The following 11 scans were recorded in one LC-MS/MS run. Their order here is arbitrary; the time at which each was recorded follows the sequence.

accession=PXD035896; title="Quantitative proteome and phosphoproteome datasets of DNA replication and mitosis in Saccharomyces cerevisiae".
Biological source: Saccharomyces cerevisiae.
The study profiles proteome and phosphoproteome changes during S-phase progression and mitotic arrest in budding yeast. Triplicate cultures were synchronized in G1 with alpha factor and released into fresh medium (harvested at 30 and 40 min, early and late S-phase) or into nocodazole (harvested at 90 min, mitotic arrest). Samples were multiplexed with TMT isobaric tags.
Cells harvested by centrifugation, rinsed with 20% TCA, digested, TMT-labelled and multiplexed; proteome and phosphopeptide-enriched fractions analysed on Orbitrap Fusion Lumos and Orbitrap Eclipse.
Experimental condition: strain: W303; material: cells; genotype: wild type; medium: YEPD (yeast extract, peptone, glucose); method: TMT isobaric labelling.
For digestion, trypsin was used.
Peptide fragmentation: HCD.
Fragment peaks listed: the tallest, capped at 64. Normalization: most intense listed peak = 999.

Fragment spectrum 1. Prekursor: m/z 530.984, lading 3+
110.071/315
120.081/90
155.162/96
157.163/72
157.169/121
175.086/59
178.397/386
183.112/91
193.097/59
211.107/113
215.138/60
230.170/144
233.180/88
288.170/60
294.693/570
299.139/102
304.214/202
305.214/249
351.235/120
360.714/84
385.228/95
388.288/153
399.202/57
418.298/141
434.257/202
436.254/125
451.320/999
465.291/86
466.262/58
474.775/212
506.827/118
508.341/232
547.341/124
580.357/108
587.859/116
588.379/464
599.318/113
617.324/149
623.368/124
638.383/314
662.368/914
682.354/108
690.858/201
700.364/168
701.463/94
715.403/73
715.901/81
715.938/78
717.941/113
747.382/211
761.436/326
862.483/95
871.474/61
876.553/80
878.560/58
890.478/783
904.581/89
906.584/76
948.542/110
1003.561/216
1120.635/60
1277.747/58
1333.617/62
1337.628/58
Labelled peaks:
mz,ion
451.320,y(1) +K(tmtpro)
588.379,y(2) +H
294.693,y(2)^2
701.463,y(3) +L
351.235,y(3)^2
465.291,y(5)^2 +VE
434.257,b(1) +(tmtpro)-E
547.341,b(2) +I
662.368,b(3) +D
761.436,b(4) +V
890.478,b(5) +E
1003.561,b(6) +L
862.483,a(5)
110.071,imm. H
305.214,intact tag
Interpretation: (tmtpro)-EIDVELHK(tmtpro)
Reliability: very high
Elution time: 23.6 minutes

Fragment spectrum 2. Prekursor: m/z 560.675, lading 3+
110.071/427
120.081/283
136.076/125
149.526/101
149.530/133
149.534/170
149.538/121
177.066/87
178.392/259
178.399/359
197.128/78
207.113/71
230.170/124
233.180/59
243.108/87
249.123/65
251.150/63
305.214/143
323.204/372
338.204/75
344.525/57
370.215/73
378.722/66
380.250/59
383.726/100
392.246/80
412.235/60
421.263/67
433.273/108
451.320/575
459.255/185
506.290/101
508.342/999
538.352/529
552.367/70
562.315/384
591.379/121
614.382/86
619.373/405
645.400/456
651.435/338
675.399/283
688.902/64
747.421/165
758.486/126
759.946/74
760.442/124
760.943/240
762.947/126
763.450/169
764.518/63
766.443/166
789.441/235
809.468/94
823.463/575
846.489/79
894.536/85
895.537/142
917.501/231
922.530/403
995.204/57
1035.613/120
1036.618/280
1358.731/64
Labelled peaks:
mz,ion
451.320,y(1) +K(tmtpro)
508.342,y(2) +G
645.400,y(3) +H
323.204,y(3)^2
758.486,y(4) +L
392.246,b(1) +(tmtpro)-S
506.290,b(3) +GG
619.373,b(4) +I
766.443,b(5) +F
823.463,b(6) +G
922.530,b(7) +V
1035.613,b(8) +L
591.379,a(4)
894.536,a(7)
251.150,int. LH
110.071,imm. H
120.081,imm. F
305.214,intact tag
Interpretation: (tmtpro)-SGGIFGVLHGK(tmtpro)
Reliability: very high
Elution time: 37.8 minutes

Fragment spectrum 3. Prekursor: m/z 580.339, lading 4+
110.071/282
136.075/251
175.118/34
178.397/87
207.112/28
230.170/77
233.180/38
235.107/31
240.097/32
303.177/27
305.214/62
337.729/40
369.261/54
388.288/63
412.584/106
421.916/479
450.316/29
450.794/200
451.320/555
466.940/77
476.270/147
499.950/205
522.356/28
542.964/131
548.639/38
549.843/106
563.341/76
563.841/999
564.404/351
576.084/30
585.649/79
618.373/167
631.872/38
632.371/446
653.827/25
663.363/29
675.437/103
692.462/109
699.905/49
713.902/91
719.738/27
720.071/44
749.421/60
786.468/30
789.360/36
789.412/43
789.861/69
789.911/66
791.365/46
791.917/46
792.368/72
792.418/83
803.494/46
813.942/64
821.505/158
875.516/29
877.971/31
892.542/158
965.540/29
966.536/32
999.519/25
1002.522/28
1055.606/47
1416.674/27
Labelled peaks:
mz,ion
451.320,y(1) +K(tmtpro)
564.404,y(2) +L
692.462,y(3) +Q
821.505,y(4) +E
892.542,y(5) +A
1055.606,y(6) +Y
369.261,b(1)^2 +(tmtpro)-K(tmtpro)
450.794,b(2)^2 +Y
563.841,b(4)^2 +PE
632.371,b(5)^2 +H
421.916,b(5)^3
713.902,b(6)^2 +Y
476.270,b(6)^3
749.421,b(7)^2 +A
499.950,b(7)^3
813.942,b(8)^2 +E
542.964,b(8)^3
877.971,b(9)^2 +Q
585.649,b(9)^3
675.437,y(3)-NH3
803.494,y(4)-H2O
875.516,y(5)-NH3
576.084,precursor-NH3^4
207.112,int. YA-CO
235.107,int. YA
110.071,imm. H
136.075,imm. Y
305.214,intact tag
Interpretation: (tmtpro)-K(tmtpro)YPEHYAEQLK(tmtpro)
Reliability: very high
Elution time: 14.5 minutes

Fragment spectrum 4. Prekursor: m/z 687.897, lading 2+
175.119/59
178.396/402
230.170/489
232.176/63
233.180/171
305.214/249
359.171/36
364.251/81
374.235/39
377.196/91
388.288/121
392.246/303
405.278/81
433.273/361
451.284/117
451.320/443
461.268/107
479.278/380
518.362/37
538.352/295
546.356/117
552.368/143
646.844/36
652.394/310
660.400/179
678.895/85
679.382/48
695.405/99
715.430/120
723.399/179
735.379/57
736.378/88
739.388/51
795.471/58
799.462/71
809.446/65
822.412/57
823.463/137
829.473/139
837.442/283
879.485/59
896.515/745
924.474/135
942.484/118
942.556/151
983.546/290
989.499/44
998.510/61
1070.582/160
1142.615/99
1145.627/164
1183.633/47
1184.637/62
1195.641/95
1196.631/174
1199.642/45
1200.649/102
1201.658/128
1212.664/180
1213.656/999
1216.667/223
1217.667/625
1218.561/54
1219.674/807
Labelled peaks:
mz,ion
451.320,y(1) +K(tmtpro)
538.352,y(2) +S
652.394,y(3) +N
799.462,y(4) +F
896.515,y(5) +P
983.546,y(6) +S
392.246,b(1) +(tmtpro)-S
479.278,b(2) +S
723.399,b(4) +PF
837.442,b(5) +N
924.474,b(6) +S
879.485,y(5)-NH3
461.268,b(2)-H2O
364.251,a(1)
451.284,a(2)
695.405,a(4)
809.446,a(5)
678.895,precursor-H2O^2
679.382,precursor-NH3^2
359.171,int. PFN
305.214,intact tag
Interpretation: (tmtpro)-SSPFNSK(tmtpro)
Reliability: very high
Elution time: 10.6 minutes

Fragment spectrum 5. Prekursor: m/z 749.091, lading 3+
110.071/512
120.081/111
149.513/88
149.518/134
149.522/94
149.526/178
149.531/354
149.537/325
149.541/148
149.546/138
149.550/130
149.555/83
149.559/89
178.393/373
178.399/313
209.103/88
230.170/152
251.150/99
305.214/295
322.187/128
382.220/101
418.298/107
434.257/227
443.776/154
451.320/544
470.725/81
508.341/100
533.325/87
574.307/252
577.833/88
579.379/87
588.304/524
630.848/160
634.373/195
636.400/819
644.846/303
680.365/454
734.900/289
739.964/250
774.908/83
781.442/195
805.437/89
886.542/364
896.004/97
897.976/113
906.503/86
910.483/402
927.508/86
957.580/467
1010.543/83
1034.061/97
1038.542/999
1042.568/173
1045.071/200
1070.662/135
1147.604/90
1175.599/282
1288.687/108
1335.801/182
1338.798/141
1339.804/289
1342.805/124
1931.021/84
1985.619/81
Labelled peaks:
mz,ion
451.320,y(1) +K(tmtpro)
579.379,y(2) +Q
636.400,y(3) +G
886.542,y(5) +HL
443.776,y(5)^2
957.580,y(6) +A
1070.662,y(7) +L
906.503,y(13)^2
434.257,b(1) +(tmtpro)-E
533.325,b(2) +V
634.373,b(3) +T
781.442,b(4) +F
910.483,b(5) +E
1038.542,b(6) +Q
1175.599,b(7) +H
588.304,b(7)^2
1288.687,b(8) +L
644.846,b(8)^2
680.365,b(9)^2 +A
805.437,b(11)^2 +HL
897.976,b(13)^2 +GQ
1010.543,a(6)
1147.604,a(7)
209.103,int. AH
251.150,int. HL
322.187,int. HLA
110.071,imm. H
120.081,imm. F
305.214,intact tag
Interpretation: (tmtpro)-EVTFEQHLAHLGQK(tmtpro)
Reliability: very high
Elution time: 27.9 minutes

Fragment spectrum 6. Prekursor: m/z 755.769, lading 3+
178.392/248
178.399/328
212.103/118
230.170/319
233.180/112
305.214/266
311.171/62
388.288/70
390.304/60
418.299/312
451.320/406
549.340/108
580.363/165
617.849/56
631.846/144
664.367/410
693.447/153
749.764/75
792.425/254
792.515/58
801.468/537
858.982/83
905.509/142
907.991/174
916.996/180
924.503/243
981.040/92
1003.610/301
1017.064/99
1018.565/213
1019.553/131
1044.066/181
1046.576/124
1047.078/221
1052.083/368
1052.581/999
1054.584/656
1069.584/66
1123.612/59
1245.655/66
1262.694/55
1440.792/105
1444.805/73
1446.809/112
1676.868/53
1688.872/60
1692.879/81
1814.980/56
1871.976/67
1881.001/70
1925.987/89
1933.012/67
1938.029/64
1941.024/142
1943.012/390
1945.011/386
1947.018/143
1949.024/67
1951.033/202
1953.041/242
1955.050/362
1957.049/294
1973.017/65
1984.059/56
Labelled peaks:
mz,ion
451.320,y(1) +K(tmtpro)
580.363,y(2) +E
693.447,y(3) +L
792.515,y(4) +V
1003.610,y(6) +PN
801.468,y(11)^2
858.982,y(12)^2 +D
924.503,y(13)^2 +M
418.299,b(1) +(tmtpro)-L
549.340,b(2) +M
664.367,b(3) +D
792.425,b(4) +Q
905.509,b(5) +I
1019.553,b(6) +N
1262.694,b(8) +SR
631.846,b(8)^2
1814.980,b(13)
907.991,b(13)^2
1245.655,b(8)-NH3
390.304,a(1)
749.764,precursor-H2O^3
311.171,int. PNV
305.214,intact tag
Interpretation: (tmtpro)-LMDQINSRPNVLEK(tmtpro)
Reliability: very high
Elution time: 37.3 minutes

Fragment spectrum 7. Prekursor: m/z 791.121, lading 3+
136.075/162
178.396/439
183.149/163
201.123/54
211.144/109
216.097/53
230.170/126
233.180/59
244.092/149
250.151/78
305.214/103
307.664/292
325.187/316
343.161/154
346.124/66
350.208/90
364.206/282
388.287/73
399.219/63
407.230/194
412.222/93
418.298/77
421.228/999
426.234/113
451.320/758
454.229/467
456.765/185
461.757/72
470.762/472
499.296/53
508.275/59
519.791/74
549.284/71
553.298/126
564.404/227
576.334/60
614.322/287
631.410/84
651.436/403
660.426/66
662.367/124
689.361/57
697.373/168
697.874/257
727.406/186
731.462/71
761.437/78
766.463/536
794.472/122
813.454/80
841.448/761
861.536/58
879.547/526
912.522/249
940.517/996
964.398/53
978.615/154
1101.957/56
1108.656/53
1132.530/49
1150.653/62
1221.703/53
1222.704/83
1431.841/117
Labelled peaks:
mz,ion
451.320,y(1) +K(tmtpro)
564.404,y(2) +L
651.436,y(3) +S
766.463,y(4) +D
879.547,y(5) +I
978.615,y(6) +V
1221.703,y(8) +NE
1431.841,y(10) +PL
499.296,b(2) +(tmtpro)-GH
250.151,b(2)^2
614.322,b(3) +D
307.664,b(3)^2
727.406,b(4) +L
364.206,b(4)^2
841.448,b(5) +N
421.228,b(5)^2
940.517,b(6) +V
470.762,b(6)^2
1150.653,b(8) +PL
697.373,b(10)^2 +NE
861.536,y(5)-H2O
412.222,b(5)-H2O^2
461.757,b(6)-H2O^2
813.454,a(5)
912.522,a(6)
183.149,int. PL-CO
201.123,int. SL
211.144,int. PL
216.097,int. NE-CO
244.092,int. NE
325.187,int. PLN
343.161,int. DLN
454.229,int. PLNE
553.298,int. PLNEV
305.214,intact tag
697.874,b(10)^2 isotope
Interpretation: (tmtpro)-GHDLNVPLNEVIDSLK(tmtpro)
Reliability: very high
Elution time: 68.6 minutes

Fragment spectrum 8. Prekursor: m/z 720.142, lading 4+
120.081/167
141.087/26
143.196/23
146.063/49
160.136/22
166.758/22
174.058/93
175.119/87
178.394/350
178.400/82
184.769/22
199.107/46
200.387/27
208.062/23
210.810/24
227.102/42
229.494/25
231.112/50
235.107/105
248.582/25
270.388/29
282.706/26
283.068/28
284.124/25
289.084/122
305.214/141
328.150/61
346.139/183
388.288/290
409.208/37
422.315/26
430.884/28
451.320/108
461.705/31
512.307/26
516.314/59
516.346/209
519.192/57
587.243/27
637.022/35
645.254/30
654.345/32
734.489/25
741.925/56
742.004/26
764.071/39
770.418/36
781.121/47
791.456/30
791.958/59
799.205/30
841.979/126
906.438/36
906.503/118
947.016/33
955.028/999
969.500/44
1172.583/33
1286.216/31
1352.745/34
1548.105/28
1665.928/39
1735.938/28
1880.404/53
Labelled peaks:
mz,ion
175.119,y(1) +R
516.314,y(4) +ELV
741.925,y(12)^2
791.456,y(13)^2 +V
841.979,y(14)^2 +T
906.503,y(15)^2 +E
955.028,y(16)^2 +P
637.022,y(16)^3
781.121,y(17)^3 +K(tmtpro)
1352.745,y(20)^2 +DFT
174.058,b(1) +(ac)-M
289.084,b(2) +D
969.500,b(5) +FTK(tmtpro)
770.418,y(6)-NH3
1665.928,y(14)-NH3
519.192,b(4)-H2O
146.063,a(1)
199.107,int. PE-CO
227.102,int. PE
328.150,int. PET
654.345,int. PETVLN
120.081,imm. F
305.214,intact tag
Interpretation: (ac)-MDFTK(tmtpro)PETVLNLQNIRDELVR
Reliability: very high
Elution time: 81.4 minutes

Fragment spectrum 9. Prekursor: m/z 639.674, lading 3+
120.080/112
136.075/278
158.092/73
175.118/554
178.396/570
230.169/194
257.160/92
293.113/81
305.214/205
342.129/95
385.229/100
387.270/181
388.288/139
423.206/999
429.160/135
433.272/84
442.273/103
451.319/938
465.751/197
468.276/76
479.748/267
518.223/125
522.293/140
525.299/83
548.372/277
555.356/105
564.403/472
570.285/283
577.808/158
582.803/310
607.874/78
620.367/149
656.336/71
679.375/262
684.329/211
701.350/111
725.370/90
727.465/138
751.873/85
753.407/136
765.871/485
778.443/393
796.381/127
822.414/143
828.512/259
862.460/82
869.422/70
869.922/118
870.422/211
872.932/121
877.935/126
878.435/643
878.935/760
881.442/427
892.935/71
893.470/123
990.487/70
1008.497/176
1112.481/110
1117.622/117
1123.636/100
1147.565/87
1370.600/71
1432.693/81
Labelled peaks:
mz,ion
175.118,y(1) +R
387.270,y(3) +LV
679.375,y(5) +YE
778.443,y(6) +V
893.470,y(7) +D
1008.497,y(8) +D
582.803,y(9)^2 +R
725.370,y(12)^2 +GLD
468.276,b(1) +(tmtpro)-Y
525.299,b(2) +G
753.407,b(4) +LD
570.285,b(7)^2 +RDD
701.350,b(9)^2 +VY
765.871,b(10)^2 +E
822.414,b(11)^2 +L
158.092,y(1)-NH3
257.160,y(2)-NH3
990.487,y(8)-H2O
1147.565,y(9)-NH3
1432.693,y(12)-NH3
620.367,b(3)-H2O
136.075,imm. Y
305.214,intact tag
Interpretation: (tmtpro)-YGLDRDDVYELVR
Reliability: very high
Elution time: 34.7 minutes

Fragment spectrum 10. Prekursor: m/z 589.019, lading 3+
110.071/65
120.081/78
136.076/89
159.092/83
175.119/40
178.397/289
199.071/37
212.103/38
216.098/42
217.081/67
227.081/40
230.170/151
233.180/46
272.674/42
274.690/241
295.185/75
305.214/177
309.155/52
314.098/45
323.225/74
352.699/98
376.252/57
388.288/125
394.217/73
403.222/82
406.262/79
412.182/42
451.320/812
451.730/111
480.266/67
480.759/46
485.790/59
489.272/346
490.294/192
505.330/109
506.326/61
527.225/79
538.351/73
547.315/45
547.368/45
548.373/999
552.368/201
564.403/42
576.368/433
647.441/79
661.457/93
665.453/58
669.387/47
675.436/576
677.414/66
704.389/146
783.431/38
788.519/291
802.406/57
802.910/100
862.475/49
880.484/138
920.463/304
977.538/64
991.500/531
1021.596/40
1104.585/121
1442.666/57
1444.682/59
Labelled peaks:
mz,ion
451.320,y(1) +K(tmtpro)
548.373,y(2) +P
274.690,y(2)^2
661.457,y(3) +I
376.252,b(1) +(tmtpro)-A
490.294,b(2) +N
704.389,b(4) +VD
920.463,b(6) +TD
991.500,b(7) +A
1104.585,b(8) +I
305.214,intact tag
Interpretation: (tmtpro)-ANVDTDAIIPK(tmtpro)
Reliability: very high
Elution time: 32.3 minutes

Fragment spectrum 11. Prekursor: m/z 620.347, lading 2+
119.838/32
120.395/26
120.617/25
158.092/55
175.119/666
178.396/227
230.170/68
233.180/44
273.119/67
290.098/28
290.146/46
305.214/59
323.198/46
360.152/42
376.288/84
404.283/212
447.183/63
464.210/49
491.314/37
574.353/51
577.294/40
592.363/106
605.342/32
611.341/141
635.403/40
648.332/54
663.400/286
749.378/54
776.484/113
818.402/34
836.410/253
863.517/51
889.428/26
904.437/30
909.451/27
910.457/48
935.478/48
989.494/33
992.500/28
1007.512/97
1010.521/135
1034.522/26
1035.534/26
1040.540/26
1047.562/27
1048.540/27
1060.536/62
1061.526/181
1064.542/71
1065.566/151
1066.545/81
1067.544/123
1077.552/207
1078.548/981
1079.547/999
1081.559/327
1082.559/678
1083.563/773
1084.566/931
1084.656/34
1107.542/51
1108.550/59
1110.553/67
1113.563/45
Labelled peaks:
mz,ion
175.119,y(1) +R
290.146,y(2) +D
464.210,y(4) +SS
577.294,y(5) +L
648.332,y(6) +A
749.378,y(7) +T
836.410,y(8) +S
404.283,b(1) +(tmtpro)-V
491.314,b(2) +S
592.363,b(3) +T
663.400,b(4) +A
776.484,b(5) +L
863.517,b(6) +S
1065.566,b(8) +SD
158.092,y(1)-NH3
273.119,y(2)-NH3
360.152,y(3)-NH3
447.183,y(4)-NH3
818.402,y(8)-H2O
574.353,b(3)-H2O
1047.562,b(8)-H2O
376.288,a(1)
635.403,a(4)
611.341,precursor-H2O^2
290.098,int. SSD
305.214,intact tag
Interpretation: (tmtpro)-VSTALSSDR
Reliability: very high
Elution time: 8.4 minutes